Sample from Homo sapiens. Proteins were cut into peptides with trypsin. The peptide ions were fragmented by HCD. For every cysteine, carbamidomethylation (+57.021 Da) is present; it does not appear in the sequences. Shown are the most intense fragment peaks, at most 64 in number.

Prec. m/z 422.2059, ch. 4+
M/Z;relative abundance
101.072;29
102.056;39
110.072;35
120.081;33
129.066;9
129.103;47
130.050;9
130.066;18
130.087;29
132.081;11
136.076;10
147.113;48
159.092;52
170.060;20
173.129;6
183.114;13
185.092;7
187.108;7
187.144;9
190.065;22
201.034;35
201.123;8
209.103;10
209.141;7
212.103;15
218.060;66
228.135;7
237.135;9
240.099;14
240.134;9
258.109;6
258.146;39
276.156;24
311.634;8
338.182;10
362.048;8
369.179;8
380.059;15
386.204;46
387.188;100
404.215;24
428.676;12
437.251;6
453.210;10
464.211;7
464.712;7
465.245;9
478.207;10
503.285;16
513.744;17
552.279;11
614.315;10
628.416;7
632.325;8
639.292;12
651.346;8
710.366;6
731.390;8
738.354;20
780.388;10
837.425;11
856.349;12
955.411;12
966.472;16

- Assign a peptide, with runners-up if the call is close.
  GCWDSIHVVEVQEK
Confidence: 99%

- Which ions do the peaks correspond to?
  101.072 (immonium Q), 102.056 (immonium E), 110.072 (immonium H), 129.103 (y1-H2O), 130.066 (y2-NH3^2), 130.087 (y1-NH3), 147.113 (y1), 159.092 (immonium W), 173.129 (internal-SI-CO), 183.114 (internal-SI-H2O), 190.065 (a2), 201.123 (internal-SI), 209.141 (internal-HV-CO), 218.060 (b2), 228.135 (internal-VQ), 237.135 (internal-HV), 240.099 (internal-QE-H2O), 258.109 (internal-QE), 258.146 (y2-H2O), 276.156 (y2), 338.182 (internal-SIH), 386.204 (y3-H2O), 387.188 (y3-NH3), 404.215 (y3), 428.676 (b7^2), 437.251 (internal-SIHV), 453.210 (internal-DSIH), 465.245 (internal-HVVE), 478.207 (b8^2), 503.285 (y4), 614.315 (y5-H2O), 632.325 (y5), 731.390 (y6), 856.349 (b7), 955.411 (b8)

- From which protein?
  F-actin-capping protein subunit beta (CAPZB, P47756), residues 146 to 159.

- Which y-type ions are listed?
  y1, y2, y3, y4, y5 and y6.